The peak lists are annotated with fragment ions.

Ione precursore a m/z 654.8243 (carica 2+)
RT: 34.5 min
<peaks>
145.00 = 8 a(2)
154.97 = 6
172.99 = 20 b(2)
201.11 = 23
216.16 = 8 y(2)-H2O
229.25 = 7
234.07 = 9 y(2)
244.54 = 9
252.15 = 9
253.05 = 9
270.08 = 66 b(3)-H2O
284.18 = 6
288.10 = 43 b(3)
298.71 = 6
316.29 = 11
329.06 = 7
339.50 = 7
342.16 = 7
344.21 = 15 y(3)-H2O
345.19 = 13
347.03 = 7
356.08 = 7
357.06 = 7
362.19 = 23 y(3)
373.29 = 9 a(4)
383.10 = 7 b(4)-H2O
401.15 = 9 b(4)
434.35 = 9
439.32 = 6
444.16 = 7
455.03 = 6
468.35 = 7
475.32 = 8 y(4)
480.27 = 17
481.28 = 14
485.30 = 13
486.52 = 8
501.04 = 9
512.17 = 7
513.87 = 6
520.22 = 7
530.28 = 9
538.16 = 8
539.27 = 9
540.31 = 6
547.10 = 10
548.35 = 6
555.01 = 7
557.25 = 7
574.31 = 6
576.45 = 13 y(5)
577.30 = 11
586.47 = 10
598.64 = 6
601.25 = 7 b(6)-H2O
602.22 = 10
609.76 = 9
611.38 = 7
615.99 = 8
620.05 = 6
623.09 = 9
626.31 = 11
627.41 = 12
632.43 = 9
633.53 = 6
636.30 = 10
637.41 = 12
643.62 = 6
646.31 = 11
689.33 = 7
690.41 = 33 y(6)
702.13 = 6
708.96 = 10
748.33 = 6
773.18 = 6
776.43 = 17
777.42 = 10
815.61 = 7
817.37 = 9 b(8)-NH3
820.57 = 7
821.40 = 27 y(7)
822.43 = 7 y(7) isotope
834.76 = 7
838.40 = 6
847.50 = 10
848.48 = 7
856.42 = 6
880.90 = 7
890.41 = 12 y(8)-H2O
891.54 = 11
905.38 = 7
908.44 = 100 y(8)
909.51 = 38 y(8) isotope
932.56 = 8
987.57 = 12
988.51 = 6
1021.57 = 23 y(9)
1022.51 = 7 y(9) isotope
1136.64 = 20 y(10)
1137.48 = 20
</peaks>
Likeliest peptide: ATDISMNTIQSK
Estimated confidence: 99%
Modifications: none | Elemental formula: C53H93N15O21S | Calculated mass: 1307.6391 Da | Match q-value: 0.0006 | Measured neutral mass: 1307.634 Da | Residues whose order the peaks leave open: A1-T2, S11-K12

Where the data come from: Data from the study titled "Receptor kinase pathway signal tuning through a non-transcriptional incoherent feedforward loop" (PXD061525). The sample under study is from Arabidopsis thaliana. Conditions of this sample: treatment: CLE45 peptide; material: roots; dose: 20 nM; time: 3 h treatment; extract: anti-GFP immunoprecipitate, gel lane 15-250 kDa. Protein digestion was performed with trypsin. The measurements were made on Orbitrap Fusion. Fragments were measured at unit resolution, so match them within 0.5 m/z.